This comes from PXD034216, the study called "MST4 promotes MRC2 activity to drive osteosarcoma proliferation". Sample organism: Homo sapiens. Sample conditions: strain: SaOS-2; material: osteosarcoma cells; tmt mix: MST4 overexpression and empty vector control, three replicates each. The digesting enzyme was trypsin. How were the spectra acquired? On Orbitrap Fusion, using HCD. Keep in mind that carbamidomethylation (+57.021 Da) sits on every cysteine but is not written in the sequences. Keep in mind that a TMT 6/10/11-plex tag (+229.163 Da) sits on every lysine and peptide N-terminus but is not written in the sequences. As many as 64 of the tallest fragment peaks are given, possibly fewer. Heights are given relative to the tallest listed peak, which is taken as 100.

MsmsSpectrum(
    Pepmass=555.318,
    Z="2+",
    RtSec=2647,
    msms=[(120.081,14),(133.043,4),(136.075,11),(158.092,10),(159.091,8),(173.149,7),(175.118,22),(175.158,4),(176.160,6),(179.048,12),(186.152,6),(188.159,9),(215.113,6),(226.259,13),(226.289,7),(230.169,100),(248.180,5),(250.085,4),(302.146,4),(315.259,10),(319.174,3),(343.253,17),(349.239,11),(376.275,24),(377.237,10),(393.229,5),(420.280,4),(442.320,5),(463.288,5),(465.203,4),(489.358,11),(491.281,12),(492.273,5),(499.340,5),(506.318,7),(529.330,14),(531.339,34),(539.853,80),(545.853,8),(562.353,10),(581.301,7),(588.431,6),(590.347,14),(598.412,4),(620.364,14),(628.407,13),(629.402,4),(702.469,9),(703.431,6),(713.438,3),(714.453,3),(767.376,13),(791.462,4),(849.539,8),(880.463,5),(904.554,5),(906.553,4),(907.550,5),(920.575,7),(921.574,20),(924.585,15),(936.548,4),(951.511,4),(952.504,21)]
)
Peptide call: LWVYSGR [95%]
PTMs: only the fixed ones; Calculated mass: 1108.6232 Da; Share of listed intensity explained: 32%; Species: Homo sapiens; Order taken from the database: V3-Y4, S5-G6
Interpreted peaks:
- tag ion, 230.17
- y1, 175.12
- b1, 343.25
- b2, 529.33
- y6, 767.38
- Y immonium, 136.08
- a1, 315.26
- y1-NH3, 158.09
- W immonium, 159.09
- y5, 581.30
- y2-NH3, 215.11
- y3-NH3, 302.15
- y4-NH3, 465.20
- b4, 791.46
- y3, 319.17